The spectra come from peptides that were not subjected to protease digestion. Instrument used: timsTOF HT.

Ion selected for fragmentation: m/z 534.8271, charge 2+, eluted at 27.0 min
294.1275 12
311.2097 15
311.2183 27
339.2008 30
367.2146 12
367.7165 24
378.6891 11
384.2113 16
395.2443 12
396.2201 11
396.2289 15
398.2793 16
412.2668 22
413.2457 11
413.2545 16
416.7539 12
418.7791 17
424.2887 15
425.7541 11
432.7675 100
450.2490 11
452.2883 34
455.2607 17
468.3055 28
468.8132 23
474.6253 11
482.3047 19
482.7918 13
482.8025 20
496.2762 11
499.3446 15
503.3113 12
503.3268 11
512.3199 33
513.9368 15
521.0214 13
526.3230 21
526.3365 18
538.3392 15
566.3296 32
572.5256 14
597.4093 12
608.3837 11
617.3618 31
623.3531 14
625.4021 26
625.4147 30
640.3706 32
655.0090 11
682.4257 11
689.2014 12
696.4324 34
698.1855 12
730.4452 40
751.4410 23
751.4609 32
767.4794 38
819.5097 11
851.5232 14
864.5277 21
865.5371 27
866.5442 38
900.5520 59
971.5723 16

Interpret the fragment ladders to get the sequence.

The uncharged mass of the precursor at m/z 534.8271 (2+) is 1067.640 Da.

y series, read from the C-terminus, beginning at water plus a proton (19.018):
y ion 503.3113: +484.2935 = an unassigned stretch
y ion 617.3618: +114.0505 = N
y ion 730.4452: +113.0834 = L/I
y ion 900.5520: +170.1068 = a mass that would fit A + V, or G + L/I
y ion 971.5723: +71.0203 = A
Interval from the last y ion to the full peptide (MH+): 97.07 = P

Beginning at a proton (1.007), read the b ions from the N-terminus:
b ion 339.2008: +338.1935 = an unassigned stretch
b ion 452.2883: +113.0875 = L/I
b ion 566.3296: +114.0413 = N
b ion 623.3531: +57.0235 = G
b ion 751.4410: +128.0879 = K
b ion 864.5277: +113.0867 = L/I
Final b -> MH+ less water: 186.11 = a mass that would fit S + V

That gives PA{170.1068}LNGKL{186.11}; these steps do not settle the rest. L stands for leucine or isoleucine, which have the same mass.

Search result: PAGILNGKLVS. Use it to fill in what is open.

170.1068 = GI (calculated 170.106)
186.11 = VS (calculated 186.100)
The whole peptide comes to 1067.634 Da, against 1067.640 measured.

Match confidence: 99%
Peak labels: 432.7675 is b(9)++ | 900.5520 is y(9) | 730.4452 is y(7) | 452.2883 is b(5) | 566.3296 is b(6) | 617.3618 is y(6) | 339.2008 is b(4) | 367.7165 is b(8)-NH3++ | 751.4410 is b(8) | 864.5277 is b(9) | 482.8025 is b(10)++ iso1 | 482.3047 is b(10)++ | 971.5723 is y(10) | 424.2887 is a(5) | 311.2097 is a(4) | 623.3531 is b(7) | 367.2146 is b(8)-H2O++ | 503.3113 is y(5)